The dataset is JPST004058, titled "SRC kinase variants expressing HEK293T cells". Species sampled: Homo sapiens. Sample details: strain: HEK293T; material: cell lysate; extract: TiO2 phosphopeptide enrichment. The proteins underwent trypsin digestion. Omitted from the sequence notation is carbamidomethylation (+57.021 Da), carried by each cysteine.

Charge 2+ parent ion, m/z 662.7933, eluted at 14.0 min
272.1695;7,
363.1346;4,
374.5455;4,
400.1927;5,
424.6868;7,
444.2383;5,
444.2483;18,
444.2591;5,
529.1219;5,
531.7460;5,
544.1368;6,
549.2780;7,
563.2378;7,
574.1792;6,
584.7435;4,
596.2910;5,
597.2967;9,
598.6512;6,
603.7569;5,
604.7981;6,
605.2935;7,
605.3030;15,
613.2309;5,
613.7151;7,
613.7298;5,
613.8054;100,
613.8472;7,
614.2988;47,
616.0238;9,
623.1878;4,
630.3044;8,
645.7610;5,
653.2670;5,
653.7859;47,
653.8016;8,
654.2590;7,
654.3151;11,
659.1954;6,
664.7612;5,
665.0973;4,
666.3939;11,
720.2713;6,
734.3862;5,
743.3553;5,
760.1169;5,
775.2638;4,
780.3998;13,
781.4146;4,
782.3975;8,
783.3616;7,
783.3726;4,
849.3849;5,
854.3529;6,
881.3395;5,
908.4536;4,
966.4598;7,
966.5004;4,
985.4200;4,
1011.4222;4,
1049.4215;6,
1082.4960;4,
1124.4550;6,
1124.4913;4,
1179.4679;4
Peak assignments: y4 (444.2483), y6 (630.3044), b7 (881.3395), b9 (1049.4215), y10-H3PO4²⁺ (549.2780), b5-H3PO4 (597.2967), b6-H3PO4 (654.3151), b7-H3PO4 (783.3616), precursor-H3PO4²⁺ (613.8054), precursor-H2O²⁺ (653.7859)
Assignment: ERLES[Phospho]GEPAEK - 0.99
Mods: phosphorylation on S5 | Elemental formula: C51H86N15O24P | Monoisotopic mass: 1323.5708 Da | Precursor mass error: +1.0 ppm | Intensity explained: 38% | Bond coverage: 3 of 10 | Taxon: Homo sapiens | Measured neutral mass: 1323.572 Da